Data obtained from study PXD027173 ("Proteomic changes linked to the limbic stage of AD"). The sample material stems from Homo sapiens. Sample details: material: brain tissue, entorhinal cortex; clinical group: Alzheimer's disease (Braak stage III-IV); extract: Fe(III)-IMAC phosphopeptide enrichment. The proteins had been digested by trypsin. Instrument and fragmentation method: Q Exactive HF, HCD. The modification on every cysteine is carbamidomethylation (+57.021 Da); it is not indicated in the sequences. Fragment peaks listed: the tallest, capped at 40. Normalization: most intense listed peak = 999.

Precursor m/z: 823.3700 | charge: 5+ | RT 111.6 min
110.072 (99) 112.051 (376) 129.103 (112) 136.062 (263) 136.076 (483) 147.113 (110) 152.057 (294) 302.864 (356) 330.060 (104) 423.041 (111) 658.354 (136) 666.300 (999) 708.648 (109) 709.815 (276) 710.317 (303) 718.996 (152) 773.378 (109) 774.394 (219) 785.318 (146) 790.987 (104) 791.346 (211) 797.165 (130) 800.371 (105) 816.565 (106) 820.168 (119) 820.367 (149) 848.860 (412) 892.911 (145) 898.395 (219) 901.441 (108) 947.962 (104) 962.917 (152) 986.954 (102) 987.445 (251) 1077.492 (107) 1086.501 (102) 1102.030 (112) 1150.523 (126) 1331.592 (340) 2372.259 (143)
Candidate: QS[Phospho]PDHPTVGAGVLHITENGPTEVDYSPSDMQDSSLSHK
Conf.: tentative
Other contenders: QSPDHPT[Phospho]VGAGVLHITENGPTEVDYSPSDMQDSSLSHK (speculative); QSPDHPTVGAGVLHIT[Phospho]ENGPTEVDYSPSDMQDSSLSHK (speculative); QSPDHPTVGAGVLHITENGPT[Phospho]EVDYSPSDMQDSSLSHK (speculative)
The doubt is over which residue is modified.
Protein: Microtubule-associated protein 1B (MAP1B, P46821); Species: Homo sapiens; Observed mass: 4111.814 Da
Marked peaks under the best match:
imm. H 110.07
y(1)-H2O+ 129.10
imm. Y 136.08
y(1)+ 147.11
y(6)+ 658.35
y(12)++ 666.30
y(13)++ 709.82
y(13)++ iso1 710.32
y(7)+ 773.38
y(14)++ 791.35
y(15)++ 848.86
y(16)++ 898.40
y(8)+ 901.44
y(17)++ 962.92
b(19)-H2O++ 986.95
b(19)-NH3++ 987.45
b(21)-NH3++ 1086.50
b(22)-H2O++ 1150.52
y(12)+ 1331.59